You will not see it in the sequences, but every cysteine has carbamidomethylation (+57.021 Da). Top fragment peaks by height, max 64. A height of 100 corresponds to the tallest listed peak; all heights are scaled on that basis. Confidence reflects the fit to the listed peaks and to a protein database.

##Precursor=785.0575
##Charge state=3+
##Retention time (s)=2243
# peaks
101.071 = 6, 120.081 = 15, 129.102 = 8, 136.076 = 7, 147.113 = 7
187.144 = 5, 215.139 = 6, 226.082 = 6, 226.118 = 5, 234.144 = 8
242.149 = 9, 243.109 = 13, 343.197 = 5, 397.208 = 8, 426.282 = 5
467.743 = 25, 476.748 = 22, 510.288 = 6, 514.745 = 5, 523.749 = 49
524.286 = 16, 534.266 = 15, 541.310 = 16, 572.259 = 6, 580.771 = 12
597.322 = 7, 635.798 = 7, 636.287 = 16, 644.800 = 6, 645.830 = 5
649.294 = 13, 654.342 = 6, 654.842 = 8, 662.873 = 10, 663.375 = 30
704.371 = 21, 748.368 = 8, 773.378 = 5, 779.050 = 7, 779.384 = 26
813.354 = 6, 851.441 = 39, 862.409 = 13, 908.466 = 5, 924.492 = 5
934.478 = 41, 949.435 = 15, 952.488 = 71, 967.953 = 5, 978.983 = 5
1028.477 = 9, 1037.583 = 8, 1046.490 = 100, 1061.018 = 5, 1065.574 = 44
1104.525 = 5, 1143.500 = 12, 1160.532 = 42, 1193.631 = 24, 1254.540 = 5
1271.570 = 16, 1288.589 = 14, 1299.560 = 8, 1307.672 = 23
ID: GRIVDYFTIQNPSNVDHYSK
Confidence in the match: very strong
Close rivals: none
Modified residues: none | Monoisotopic mass: 2352.1499 Da | Bonds covered: 16 of 19 | Neutral mass: 2352.151 Da | Stretches of unproven order: G1-V4
Ion assignments: 1046.490 y9 | 952.488 b8 | 523.749 y9++ | 1065.574 b9 | 1160.532 y10 | 934.478 b8-H2O | 851.441 b7 | 779.384 parent-NH3+++ | 467.743 b8-H2O++ | 1193.631 b10 | 1307.672 b11 | 476.748 b8++ | 704.371 b6 | 1271.570 y11-NH3 | 636.287 y11-NH3++ | 541.310 b5 | 524.286 b5-NH3 | 949.435 y8 | 534.266 y4 | 120.081 Imm-F | 1288.589 y11 | 243.109 int QN | 649.294 y5 | 862.409 y7 | 1143.500 y10-NH3 | 580.771 y10++ | 1028.477 y9-H2O | 242.149 int IQ | 234.144 y2 | 1037.583 a9 | 129.102 y1-H2O | 397.208 y3 | 654.842 b11++ isotope | 748.368 y6 | 779.050 parent-H2O+++ | 635.798 y11-H2O++ | 136.076 Imm-Y | 147.113 y1 | 597.322 b10++ | 572.259 y10-NH3++ | 644.800 y11++ | 654.342 b11++ | 101.071 Imm-Q | 215.139 int TI | 426.282 b4 | 978.983 b17++ | 924.492 a8 | 645.830 b11-NH3++ | 514.745 y9-H2O++ | 343.197 int TIQ | 187.144 int TI-CO

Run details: Conditions of this sample: run type: standard. Fragmentation method: HCD. No biological sample was used; the peptides were synthesised.